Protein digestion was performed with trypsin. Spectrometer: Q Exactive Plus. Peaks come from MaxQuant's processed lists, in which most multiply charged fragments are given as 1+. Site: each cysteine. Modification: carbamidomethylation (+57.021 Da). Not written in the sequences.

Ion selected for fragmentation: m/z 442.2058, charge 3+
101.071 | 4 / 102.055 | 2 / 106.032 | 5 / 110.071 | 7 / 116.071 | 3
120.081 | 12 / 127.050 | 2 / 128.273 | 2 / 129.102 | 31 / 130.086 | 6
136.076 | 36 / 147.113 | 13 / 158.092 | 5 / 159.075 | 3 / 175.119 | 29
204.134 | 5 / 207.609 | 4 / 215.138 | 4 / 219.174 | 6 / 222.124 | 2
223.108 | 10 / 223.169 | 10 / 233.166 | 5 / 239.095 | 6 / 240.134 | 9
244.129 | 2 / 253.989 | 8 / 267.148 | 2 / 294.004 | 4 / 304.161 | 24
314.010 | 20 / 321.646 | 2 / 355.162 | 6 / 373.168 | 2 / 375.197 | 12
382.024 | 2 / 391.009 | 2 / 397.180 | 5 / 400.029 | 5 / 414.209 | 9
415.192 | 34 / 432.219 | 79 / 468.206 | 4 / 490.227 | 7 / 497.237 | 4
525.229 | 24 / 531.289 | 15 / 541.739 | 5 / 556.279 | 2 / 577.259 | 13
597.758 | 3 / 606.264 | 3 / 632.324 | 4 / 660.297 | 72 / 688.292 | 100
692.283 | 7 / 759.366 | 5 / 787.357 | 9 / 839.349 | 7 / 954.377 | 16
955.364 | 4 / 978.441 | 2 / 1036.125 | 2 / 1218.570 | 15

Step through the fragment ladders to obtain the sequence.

The precursor at m/z 442.2058 with charge 3+ has a neutral mass of 1323.596 Da.

The y series is read from the C-terminus and starts from water plus a proton (19.018):
y1 175.119: +156.101 = R
y2 304.161: +129.042 = E
y3 375.197: +71.036 = A
y4 490.227: +115.030 = D
y5 577.259: +87.032 = S
y6 692.283: +115.024 = D
y7 839.349: +147.066 = F
y8 954.377: +115.028 = D
Step from the final y ion to the whole peptide (MH+): 370.23 = a gap of unknown composition

So far the sequence reads [gap 370.23]DFDSDAER, with masses in place of the unread parts.

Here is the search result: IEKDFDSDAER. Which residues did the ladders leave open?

IEK accounts for the 370.23 gap (calc. 370.222).
Total: 1323.594 Da calculated, 1323.596 Da from the precursor.

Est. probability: 99%
Explained peaks:
175.119	y1
304.161	y2
954.377	y8
577.259	y5
120.081	F immonium
375.197	y3
839.349	y7
490.227	y4
692.283	y6
158.092	y1-NH3
541.739	y9 2+
215.138	a2
606.264	y10 2+
102.055	E immonium